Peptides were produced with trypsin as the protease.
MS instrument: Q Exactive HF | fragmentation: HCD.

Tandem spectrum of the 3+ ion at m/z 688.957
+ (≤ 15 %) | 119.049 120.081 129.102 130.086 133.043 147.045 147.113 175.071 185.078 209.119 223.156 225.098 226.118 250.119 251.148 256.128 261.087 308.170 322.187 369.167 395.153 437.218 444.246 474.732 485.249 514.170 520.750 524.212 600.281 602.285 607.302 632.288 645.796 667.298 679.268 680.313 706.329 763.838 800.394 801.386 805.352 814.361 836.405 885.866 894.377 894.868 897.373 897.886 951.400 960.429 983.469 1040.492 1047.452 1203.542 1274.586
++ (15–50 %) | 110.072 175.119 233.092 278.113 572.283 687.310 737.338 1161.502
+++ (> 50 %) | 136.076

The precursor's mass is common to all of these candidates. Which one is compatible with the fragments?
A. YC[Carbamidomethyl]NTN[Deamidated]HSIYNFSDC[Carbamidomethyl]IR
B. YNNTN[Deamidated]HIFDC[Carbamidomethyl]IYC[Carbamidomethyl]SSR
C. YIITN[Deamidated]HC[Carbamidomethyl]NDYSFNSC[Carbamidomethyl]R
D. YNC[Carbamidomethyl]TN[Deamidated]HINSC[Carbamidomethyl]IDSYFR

YNC[Carbamidomethyl]TN[Deamidated]HINSC[Carbamidomethyl]IDSYFR, listed as D.

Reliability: near certain, 99%
Peak annotations: 136.076: immonium Y; 687.310: y5; 278.113: b2; 175.119: y1; 1161.502: y9; 572.283: y4; 110.072: immonium H; 894.377: y14++; 261.087: b2-NH3; 800.394: y6; 120.081: immonium F; 1274.586: y10; 951.400: y15++; 814.361: y13++; 763.838: y12++; 1047.452: y8; 133.043: immonium C(cam); 960.429: y7; 706.329: y11++; 251.148: int. HI; 223.156: int. HI-CO; 250.119: a2; 485.249: y3; 805.352: y13-H2O++; 885.866: y14-NH3++; 322.187: y2; 514.170: int. C[Carbamidomethyl]TN[Deamidated]H